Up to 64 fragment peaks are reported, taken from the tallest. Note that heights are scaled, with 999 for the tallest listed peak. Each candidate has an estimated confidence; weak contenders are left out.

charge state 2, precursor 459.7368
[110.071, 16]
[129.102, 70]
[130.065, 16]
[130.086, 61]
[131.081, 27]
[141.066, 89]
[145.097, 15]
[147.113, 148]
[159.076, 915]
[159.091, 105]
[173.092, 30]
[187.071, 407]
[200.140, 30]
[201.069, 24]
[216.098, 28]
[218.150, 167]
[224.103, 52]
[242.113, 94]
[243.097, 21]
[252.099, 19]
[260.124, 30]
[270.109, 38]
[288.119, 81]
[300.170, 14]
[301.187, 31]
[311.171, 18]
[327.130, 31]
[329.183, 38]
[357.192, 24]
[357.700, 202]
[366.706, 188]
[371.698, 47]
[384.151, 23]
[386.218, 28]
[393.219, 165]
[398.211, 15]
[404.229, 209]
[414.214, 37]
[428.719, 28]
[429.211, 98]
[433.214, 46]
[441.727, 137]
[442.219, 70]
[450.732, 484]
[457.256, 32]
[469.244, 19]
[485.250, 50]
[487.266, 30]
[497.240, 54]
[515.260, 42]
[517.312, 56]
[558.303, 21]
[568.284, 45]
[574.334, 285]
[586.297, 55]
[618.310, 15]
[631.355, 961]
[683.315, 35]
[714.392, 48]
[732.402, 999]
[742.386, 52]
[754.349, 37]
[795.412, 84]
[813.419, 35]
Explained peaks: 147.113 -> y1 +K; 218.150 -> y2 +A; 404.229 -> y3 +W; 517.312 -> y4 +L; 574.334 -> y5 +G; 631.355 -> y6 +G; 732.402 -> y7 +T; 366.706 -> y7 2+; 187.071 -> b2 +DA; 288.119 -> b3 +T; 129.102 -> y1-H2O; 130.086 -> y1-NH3; 200.140 -> y2-H2O; 386.218 -> y3-H2O; 714.392 -> y7-H2O; 357.700 -> y7-H2O 2+; 393.219 -> y8-H2O 2+; 270.109 -> b3-H2O; 327.130 -> b4-H2O; 384.151 -> b5-H2O; 497.240 -> b6-H2O; 683.315 -> b7-H2O; 754.349 -> b8-H2O; 159.076 -> a2; 260.124 -> a3; 450.732 -> parent-H2O 2+; 145.097 -> AT-CO internal; 173.092 -> AT internal; 216.098 -> TGG internal; 300.170 -> LW internal; 329.183 -> TGGL internal; 357.192 -> GLW internal; 414.214 -> GGLW internal; 159.091 -> imm. W
Peptide: DATGGLWAK, probability 99%
Modifications: none | Bond coverage: 7 of 8 | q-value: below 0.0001 | Observed mass: 917.459 Da | Residues the ladder does not order: D1-A2

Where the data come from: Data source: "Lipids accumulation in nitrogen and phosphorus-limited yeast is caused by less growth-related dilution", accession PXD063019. The study's record names Yarrowia lipolytica and Rhodotorula toruloides. The digest was prepared with trypsin. These are HCD spectra.